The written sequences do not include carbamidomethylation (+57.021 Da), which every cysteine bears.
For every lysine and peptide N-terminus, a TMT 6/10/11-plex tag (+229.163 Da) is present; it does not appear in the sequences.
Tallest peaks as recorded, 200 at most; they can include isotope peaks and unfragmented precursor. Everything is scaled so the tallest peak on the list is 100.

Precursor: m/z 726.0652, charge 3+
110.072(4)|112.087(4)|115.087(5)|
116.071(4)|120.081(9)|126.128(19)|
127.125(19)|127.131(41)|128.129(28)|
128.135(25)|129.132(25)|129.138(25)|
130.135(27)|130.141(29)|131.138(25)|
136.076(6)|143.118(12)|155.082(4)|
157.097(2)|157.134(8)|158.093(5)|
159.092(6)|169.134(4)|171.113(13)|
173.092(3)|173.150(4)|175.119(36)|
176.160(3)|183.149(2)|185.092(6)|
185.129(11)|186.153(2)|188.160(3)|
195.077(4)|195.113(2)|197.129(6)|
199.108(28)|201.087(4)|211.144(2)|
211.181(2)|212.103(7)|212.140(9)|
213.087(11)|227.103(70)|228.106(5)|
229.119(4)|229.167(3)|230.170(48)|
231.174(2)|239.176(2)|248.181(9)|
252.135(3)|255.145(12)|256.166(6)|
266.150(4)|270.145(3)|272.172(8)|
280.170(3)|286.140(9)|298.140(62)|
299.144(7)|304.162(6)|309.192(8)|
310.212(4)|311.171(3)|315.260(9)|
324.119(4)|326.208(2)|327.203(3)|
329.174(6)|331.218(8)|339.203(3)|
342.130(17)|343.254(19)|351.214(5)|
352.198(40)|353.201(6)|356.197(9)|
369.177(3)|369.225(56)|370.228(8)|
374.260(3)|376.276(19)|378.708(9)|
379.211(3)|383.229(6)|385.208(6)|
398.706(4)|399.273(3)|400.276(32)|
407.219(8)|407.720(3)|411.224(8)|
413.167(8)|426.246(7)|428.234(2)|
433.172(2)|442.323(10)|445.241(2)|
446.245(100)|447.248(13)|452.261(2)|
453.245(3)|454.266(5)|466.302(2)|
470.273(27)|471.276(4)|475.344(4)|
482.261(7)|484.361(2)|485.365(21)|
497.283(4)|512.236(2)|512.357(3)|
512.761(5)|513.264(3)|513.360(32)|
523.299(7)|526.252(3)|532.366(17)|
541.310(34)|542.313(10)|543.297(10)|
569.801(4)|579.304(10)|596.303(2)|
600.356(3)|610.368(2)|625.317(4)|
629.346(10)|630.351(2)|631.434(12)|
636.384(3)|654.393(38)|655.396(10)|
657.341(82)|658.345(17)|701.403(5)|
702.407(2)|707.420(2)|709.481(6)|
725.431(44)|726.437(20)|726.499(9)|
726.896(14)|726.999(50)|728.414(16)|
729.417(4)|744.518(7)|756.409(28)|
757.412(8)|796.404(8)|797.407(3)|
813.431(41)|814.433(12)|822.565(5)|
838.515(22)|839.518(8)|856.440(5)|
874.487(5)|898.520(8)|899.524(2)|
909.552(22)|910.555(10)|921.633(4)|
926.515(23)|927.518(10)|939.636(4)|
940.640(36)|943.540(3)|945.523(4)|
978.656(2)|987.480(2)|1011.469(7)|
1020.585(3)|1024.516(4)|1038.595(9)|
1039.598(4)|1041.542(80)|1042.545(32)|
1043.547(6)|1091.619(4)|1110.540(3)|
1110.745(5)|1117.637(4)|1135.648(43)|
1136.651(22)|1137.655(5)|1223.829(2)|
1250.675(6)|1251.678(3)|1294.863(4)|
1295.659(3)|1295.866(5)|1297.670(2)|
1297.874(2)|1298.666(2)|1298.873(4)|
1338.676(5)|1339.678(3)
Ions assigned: y(1) +R = 175.119, y(2) +P = 272.172, y(3) +P = 369.225, y(4) +T = 470.273, y(5) +A = 541.310, y(6) +L = 654.393, y(8) +LA = 838.515, y(9) +A = 909.552, y(10) +E = 1038.595, y(11) +P = 1135.648, y(12) +D = 1250.675, b(1) +T = 331.218, b(2) +D = 446.245, b(3) +P = 543.297, b(4) +N = 657.341, b(5) +V = 756.409, b(6) +G = 813.431, b(7) +L = 926.515, b(8) +D = 1041.542, b(11) +PEA = 1338.676, y(1)-NH3 = 158.093, y(2)-NH3 = 255.145, y(3)-H2O = 351.214, y(3)-NH3 = 352.198, y(4)-H2O = 452.261, y(4)-NH3 = 453.245, y(5)-H2O = 523.299, y(6)-H2O = 636.384, y(7)-H2O = 707.420, y(10)-H2O = 1020.585, y(11)-H2O = 1117.637, b(2)-H2O = 428.234, b(6)-NH3 = 796.404, b(8)-NH3 = 1024.516, a(4) = 629.346, a(5) = 728.414, a(7) = 898.520, int GL-CO = 143.118, int AT-H2O = 155.082, int VG = 157.097, int AL-CO = 157.134, int GL = 171.113, int AT = 173.092, int DP-CO = 185.092, int AL = 185.129, int PP = 195.113, int TP = 199.108, int EA = 201.087, int PN = 212.103, int DP = 213.087, int PE = 227.103, int LD = 229.119, int ATP-H2O = 252.135, int ALA = 256.166, int ATP = 270.145, int GLD = 286.140, int PEA = 298.140, int PNV = 311.171, int DPE-H2O = 324.119, int DPE = 342.130, int LATP = 383.229, int VGLD = 385.208, int PEAL = 411.224, int DPEA = 413.167, int PEALA = 482.261, int PNVGLD = 596.303, imm. R-NH3 = 112.087, whole tag = 230.170, tag reporter = 126.128, tag reporter = 127.125, tag reporter = 127.131, tag reporter = 128.129, tag reporter = 128.135, tag reporter = 129.132, tag reporter = 129.138, tag reporter = 130.135, tag reporter = 130.141, tag reporter = 131.138, int PE iso1 = 228.106, whole tag iso1 = 231.174, int PEA iso1 = 299.144, y(3)-NH3 iso1 = 353.201, y(3) iso1 = 370.228, b(2) iso1 = 447.248, y(4) iso1 = 471.276, y(5) iso1 = 542.313, a(4) iso1 = 630.351, y(6) iso1 = 655.396, b(4) iso1 = 658.345, a(5) iso1 = 729.417, b(5) iso1 = 757.412, b(6)-NH3 iso1 = 797.407, b(6) iso1 = 814.433, y(8) iso1 = 839.518, a(7) iso1 = 899.524, y(9) iso1 = 910.555, b(7) iso1 = 927.518, y(10) iso1 = 1039.598, b(8) iso1 = 1042.545, b(8) iso2 = 1043.547, y(11) iso1 = 1136.651, y(11) iso2 = 1137.655, y(12) iso1 = 1251.678, b(11) iso1 = 1339.678
Match: TDPNVGLDPEALALATPPR
Chance of being right: 0.99
Modified residues: only the fixed ones
Calculated monoisotopic mass: 2175.1738 Da
Protein: Photosystem II extrinsic protein V (psbV, Q31LM9)
Location: 78-96
Species: Synechococcus elongatus
Apparently also in the isolation window: LGIPVIVGVK/2 at m/z 727.00, with y(1) = 376.276, b(2) = 400.276, y(2) = 475.344, b(3) = 513.360, y(3) = 532.366, y(4) = 631.434, b(5) = 709.481, y(5) = 744.518, b(6) = 822.565, b(7) = 921.633, y(7) = 940.640, b(8) = 978.656, y(9) = 1110.745

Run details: Source organism: Synechococcus elongatus PCC 7942 = FACHB-805. Experimental condition: strain: PCC 7942. The protease used was trypsin. Instrument for these spectra: Q Exactive HF.